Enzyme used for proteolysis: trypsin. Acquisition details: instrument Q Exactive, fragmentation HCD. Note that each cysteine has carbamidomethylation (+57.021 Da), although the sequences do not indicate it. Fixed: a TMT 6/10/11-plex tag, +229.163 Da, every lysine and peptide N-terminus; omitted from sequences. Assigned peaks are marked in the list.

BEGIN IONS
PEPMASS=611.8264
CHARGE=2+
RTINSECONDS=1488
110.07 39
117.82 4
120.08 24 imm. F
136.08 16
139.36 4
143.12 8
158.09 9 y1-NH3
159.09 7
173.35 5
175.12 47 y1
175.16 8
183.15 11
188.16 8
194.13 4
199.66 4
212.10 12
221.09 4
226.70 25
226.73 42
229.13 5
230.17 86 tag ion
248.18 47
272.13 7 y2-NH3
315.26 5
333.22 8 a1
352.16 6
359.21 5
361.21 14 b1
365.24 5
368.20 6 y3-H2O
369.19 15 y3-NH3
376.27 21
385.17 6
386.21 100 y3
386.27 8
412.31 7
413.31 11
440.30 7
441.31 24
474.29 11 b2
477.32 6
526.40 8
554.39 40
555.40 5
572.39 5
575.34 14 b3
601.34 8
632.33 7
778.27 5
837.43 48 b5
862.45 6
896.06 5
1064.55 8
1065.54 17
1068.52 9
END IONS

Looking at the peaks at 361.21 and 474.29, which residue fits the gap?
Between the peaks lies a gap of 113.08, matching leucine or isoleucine (L/I), for which the residue mass is 113.08.

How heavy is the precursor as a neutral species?
The m/z less the proton mass (1.00728), all multiplied by 2, is 1221.638 Da.

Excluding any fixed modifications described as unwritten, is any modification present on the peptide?
No reportable modification.

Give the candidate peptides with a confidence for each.
1. MLTFDPNR	99%

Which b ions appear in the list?
b1, b2, b3 and b5.

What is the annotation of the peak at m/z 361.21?
m/z 361.21 corresponds to b1, i.e. the first residue (M), charge 1+.

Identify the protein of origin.
Mitogen-activated protein kinase 3 (MPK3, Q39023), residues 304 to 311 (not unique: other genes encoding it, 1).